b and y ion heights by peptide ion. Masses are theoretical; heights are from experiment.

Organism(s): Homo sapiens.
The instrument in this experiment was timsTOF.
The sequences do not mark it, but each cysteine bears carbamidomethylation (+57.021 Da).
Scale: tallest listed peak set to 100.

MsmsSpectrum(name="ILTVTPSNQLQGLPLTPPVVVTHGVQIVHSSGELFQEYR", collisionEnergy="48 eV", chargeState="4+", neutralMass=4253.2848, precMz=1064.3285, moz=[528.34, 712.42, 726.35, 742.35, 826.47, 954.53, 1143.09, 1241.15, 1289.67, 1340.20, 1365.77, 1445.27], height=[14, 7, 42, 46, 7, 49, 35, 20, 100, 38, 45, 43], annotation=["b5", "b7", "y12²⁺", "y5", "b8", "b9", "y20²⁺", "y22²⁺", "y23²⁺", "y24²⁺", "b13", "y26²⁺"])

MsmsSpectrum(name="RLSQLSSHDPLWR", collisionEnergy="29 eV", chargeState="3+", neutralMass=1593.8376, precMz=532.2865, moz=[343.20, 357.22, 412.21, 455.25, 455.73, 474.28, 485.28, 512.76, 561.29, 571.34, 598.37, 617.83, 663.33, 685.40, 686.36, 772.43, 823.42, 910.45, 997.48, 1024.52], height=[100, 77, 64, 85, 62, 41, 58, 87, 68, 88, 51, 70, 57, 28, 75, 43, 39, 18, 7, 22], annotation=["b6²⁺", "b3", "y6²⁺", "b8²⁺", "y7²⁺", "y3", "b4", "b9²⁺", "b10²⁺", "y4", "b5", "b11²⁺", "y11²⁺", "b6", "y5", "b7", "y6", "y7", "y8", "b9"])

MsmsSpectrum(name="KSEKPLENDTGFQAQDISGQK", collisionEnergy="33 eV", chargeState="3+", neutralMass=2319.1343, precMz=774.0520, moz=[332.19, 345.18, 419.22, 487.75, 521.26, 532.31, 561.28, 571.79, 600.30, 647.34, 673.83, 737.86, 773.38, 775.39, 837.41, 846.43, 894.92, 951.47, 974.49, 1023.49, 1096.53, 1121.56], height=[61, 21, 44, 89, 55, 33, 91, 76, 33, 34, 80, 54, 100, 89, 45, 36, 84, 58, 28, 57, 40, 23], annotation=["y3", "b3", "y4", "y9²⁺", "b9²⁺", "y5", "y10²⁺", "b10²⁺", "b11²⁺", "y6", "b12²⁺", "b13²⁺", "b14²⁺", "y7", "b15²⁺", "y8", "b16²⁺", "b17²⁺", "y9", "b19²⁺", "y20²⁺", "y10"])

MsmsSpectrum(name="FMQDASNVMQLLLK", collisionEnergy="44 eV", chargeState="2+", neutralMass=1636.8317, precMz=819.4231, moz=[407.17, 486.36, 614.42, 745.46, 958.58, 1045.61, 1116.64], height=[28, 100, 54, 71, 57, 29, 29], annotation=["b3", "y4", "y5", "y6", "y8", "y9", "y10"])

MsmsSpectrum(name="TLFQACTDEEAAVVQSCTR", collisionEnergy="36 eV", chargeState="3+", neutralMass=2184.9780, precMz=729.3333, moz=[326.15, 362.21, 436.20, 490.27, 523.23, 561.30, 651.29, 721.33, 750.36, 848.87, 849.42, 912.90, 920.46, 991.50, 1337.57], height=[66, 74, 72, 39, 40, 30, 88, 89, 100, 46, 66, 49, 50, 57, 46], annotation=["y5²⁺", "b3", "y3", "b4", "y4", "b5", "y5", "b6", "y6", "y15²⁺", "y7", "y16²⁺", "y8", "y9", "b12"])

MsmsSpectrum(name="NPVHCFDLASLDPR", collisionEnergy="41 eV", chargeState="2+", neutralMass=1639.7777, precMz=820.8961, moz=[272.17, 448.23, 500.28, 587.31, 608.26, 755.33, 771.44, 886.46, 1054.48, 1193.56, 1254.59, 1369.62], height=[100, 69, 55, 43, 33, 70, 55, 52, 45, 53, 37, 38], annotation=["y2", "b4", "y4", "y5", "b5", "b6", "y7", "y8", "b9", "y10", "b11", "b12"])

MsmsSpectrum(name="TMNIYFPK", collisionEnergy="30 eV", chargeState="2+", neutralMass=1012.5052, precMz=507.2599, moz=[233.10, 347.14, 391.23, 554.30, 667.38, 781.42, 912.46], height=[34, 94, 68, 69, 84, 100, 56], annotation=["b2", "b3", "y3", "y4", "y5", "y6", "y7"])

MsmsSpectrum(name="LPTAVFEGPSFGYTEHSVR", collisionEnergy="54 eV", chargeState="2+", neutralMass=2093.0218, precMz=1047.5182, moz=[312.19, 629.37, 728.37, 758.41, 815.43, 891.43, 1279.61], height=[100, 93, 90, 77, 60, 60, 27], annotation=["b3", "b6", "y6", "b7", "b8", "y7", "y11"])